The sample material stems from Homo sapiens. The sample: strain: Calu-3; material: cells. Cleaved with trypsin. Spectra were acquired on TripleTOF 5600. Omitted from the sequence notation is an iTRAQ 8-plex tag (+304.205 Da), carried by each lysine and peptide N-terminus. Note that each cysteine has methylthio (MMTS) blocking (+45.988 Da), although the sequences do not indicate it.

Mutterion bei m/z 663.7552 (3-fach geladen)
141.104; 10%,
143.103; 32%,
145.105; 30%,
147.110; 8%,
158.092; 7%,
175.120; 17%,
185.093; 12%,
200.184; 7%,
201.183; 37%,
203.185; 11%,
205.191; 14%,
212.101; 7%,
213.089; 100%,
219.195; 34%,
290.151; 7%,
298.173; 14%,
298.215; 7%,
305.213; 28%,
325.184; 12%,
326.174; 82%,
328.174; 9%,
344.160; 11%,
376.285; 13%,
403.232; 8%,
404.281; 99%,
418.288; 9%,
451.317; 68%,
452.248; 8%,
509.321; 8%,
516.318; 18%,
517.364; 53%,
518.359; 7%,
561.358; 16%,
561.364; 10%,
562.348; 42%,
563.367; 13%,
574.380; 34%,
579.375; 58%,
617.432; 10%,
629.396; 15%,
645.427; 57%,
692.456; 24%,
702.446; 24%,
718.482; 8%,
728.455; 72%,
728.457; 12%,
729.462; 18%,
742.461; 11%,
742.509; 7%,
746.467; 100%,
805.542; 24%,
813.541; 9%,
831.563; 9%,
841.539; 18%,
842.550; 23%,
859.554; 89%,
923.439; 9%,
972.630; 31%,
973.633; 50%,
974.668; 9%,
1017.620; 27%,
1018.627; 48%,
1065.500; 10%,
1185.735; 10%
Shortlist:
#1 VLGATLLPDLIQK (firm)
Modified residues: only the fixed ones
Theoretical neutral mass: 1988.2495 Da
Precursor mass error: -2.9 ppm
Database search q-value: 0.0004
Order not fixed by the main ion series: P8-D9
Interpreted peaks: 305.213 = tag ion | 376.285 = a1 | 404.281 = b1 | 451.317 = y1 | 517.364 = b2 | 561.364 = y2-H2O | 562.348 = y2-NH3 | 574.380 = b3 | 579.375 = y2 | 645.427 = b4 | 692.456 = y3 | 728.457 = b5-H2O | 746.467 = b5 | 805.542 = y4 | 831.563 = a6 | 841.539 = b6-H2O | 859.554 = b6 | 972.630 = b7 | 1017.620 = y6